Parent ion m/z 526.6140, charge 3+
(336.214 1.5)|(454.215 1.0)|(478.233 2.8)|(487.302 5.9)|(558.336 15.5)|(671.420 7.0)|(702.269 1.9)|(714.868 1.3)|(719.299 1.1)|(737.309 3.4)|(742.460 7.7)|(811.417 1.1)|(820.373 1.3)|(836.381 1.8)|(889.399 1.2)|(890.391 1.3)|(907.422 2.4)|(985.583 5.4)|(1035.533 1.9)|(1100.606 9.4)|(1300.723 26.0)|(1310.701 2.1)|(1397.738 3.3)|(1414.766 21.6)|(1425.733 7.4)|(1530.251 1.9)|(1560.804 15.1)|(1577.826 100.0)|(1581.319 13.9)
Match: YNSLDLRIGLEER
Probability: 70%
Next best: VTLMEEGFNPTVIK [5%]
Neutral mass: 1576.820 Da
Assignments (first sequence): 478.233 b4 | 985.583 y8 | 1100.606 y9 | 1300.723 y11 | 1397.738 y12-17 | 1414.766 y12 | 1577.826 precursor

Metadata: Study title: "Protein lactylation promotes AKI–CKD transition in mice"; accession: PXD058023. This sample is of Mus musculus origin. Experimental condition: material: kidney. Proteins were cut into peptides with trypsin. Mass spectrometer used: timsTOF Pro. The software merged each recognised isotope cluster into one peak at charge 1.